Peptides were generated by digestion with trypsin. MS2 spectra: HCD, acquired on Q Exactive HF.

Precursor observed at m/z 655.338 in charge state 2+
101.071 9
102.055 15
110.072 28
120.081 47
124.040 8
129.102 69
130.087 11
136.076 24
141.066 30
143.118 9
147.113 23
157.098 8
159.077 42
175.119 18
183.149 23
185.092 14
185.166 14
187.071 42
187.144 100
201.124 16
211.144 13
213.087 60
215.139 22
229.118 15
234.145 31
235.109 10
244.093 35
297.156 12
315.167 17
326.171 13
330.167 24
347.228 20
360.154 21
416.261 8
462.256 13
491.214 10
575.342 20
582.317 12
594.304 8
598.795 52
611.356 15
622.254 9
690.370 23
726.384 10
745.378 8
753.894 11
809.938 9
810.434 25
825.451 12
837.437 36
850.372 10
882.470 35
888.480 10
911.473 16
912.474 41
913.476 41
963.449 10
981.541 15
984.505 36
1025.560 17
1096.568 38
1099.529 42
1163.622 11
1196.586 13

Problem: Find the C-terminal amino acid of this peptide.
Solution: Residue: lysine (K).

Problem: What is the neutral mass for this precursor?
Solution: 1308.661 Da, the result of (m/z minus 1.00728) times 2.

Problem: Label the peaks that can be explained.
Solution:
147.11 y1 +K
234.15 y2 +S
347.23 y3 +I
462.26 y4 +D
575.34 y5 +I
690.37 y6 +D
837.44 y7 +F
984.51 y8 +F
1099.53 y9 +D
1196.59 y10 +P
598.80 y10²⁺
211.14 b2 +LP
326.17 b3 +D
963.45 b8
129.10 y1-H2O
130.09 y1-NH3
183.15 a2
360.15 internal-PDF
491.21 internal-FDID
622.25 internal-PDFFD
120.08 Imm-F

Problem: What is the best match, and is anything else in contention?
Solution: LPDFFDIDISK
Probability: 99%
Probable co-eluting peptide: TIDVGVDFGLFK, 2+, precursor 655.85. Ions: b2 215.14, b3 330.17, y5 611.36, y6 726.38, y7 825.45, y8 882.47, y9 981.54, y10 1096.57